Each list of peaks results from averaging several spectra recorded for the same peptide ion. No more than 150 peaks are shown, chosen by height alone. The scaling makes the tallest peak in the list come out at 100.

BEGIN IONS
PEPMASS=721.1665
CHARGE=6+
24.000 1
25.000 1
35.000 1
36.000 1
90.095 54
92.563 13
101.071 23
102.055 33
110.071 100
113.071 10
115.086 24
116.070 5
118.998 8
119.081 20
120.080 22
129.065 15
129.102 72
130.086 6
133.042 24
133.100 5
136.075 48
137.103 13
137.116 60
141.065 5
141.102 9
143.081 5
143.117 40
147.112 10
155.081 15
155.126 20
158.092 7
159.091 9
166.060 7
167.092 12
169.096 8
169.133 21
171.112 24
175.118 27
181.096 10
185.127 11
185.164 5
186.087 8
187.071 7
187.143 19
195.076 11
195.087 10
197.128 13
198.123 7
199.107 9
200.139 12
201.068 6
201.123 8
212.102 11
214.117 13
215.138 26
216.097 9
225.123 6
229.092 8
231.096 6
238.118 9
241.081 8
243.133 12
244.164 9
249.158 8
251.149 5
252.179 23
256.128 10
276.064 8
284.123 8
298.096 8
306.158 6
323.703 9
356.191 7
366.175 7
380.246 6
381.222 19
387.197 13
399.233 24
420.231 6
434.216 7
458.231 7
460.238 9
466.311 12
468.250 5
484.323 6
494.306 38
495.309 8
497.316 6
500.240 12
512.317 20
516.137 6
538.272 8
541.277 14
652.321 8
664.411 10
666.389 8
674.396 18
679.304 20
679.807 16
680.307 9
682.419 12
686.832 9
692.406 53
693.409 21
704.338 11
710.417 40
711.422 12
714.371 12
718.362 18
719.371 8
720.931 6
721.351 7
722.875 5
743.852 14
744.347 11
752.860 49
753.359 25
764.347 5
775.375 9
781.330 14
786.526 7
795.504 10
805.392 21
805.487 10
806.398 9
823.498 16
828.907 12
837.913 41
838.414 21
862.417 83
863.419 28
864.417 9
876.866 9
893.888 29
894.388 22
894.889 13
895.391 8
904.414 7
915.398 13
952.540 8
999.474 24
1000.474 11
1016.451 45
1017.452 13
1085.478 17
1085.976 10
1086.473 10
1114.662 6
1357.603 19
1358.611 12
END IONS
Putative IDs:
  EIRIPTLEEC(cam)DVC(cam)HGSGAKPGTQPQTCPTC(cam)HGSGQVQMR, highly likely
Mods: carbamidomethylation on C10, carbamidomethylation on C13 and carbamidomethylation on C30; Monoisotopic mass: 4320.9555 Da; Protein: Chaperone protein DnaJ (dnaJ, P08622); Residues: 135-173; Protein's organism: Escherichia coli; Order not fixed by the main ion series: E1-I2, P5-T6, E9-K19, P20-Q23, P24-Q25, T26-C27, P28-C30, G34-V36
Interpreted peaks:
101.071: immonium Q
102.055: a1
110.071: immonium H
133.042: immonium C(cam)
158.092: y1-NH3
175.118: y1
215.138: a2
216.097: internal SGA
225.123: b2-H2O
238.118: internal PGT-H2O
243.133: b2
256.128: internal PGT
306.158: y2
356.191: internal QVQ
381.222: b3-H2O
399.233: b3
434.216: y3
484.323: a4
494.306: b4-H2O
495.309: b4-H2O iso1
500.240: y9 2+
512.317: b4
679.304: y12 2+
679.807: y12 2+ iso1
680.307: y12 2+ iso2
682.419: a6
692.406: b6-H2O
693.409: b6-H2O iso1
710.417: b6
711.422: b6 iso1
718.362: y6
719.371: y6 iso1
781.330: y14 2+
795.504: a7
805.392: y7
805.487: b7-H2O
806.398: y7 iso1
823.498: b7
862.417: y8
863.419: y8 iso1
864.417: y8 iso2
893.888: y16 2+
894.388: y16 2+ iso1
894.889: y16 2+ iso2
895.391: y16 2+ iso3
952.540: b8
999.474: y9
1000.474: y9 iso1
1085.478: y20 2+
1085.976: y20 2+ iso1
1086.473: y20 2+ iso2
1357.603: y12
1358.611: y12 iso1

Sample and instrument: Biological source: Escherichia coli. Frag. method: HCD.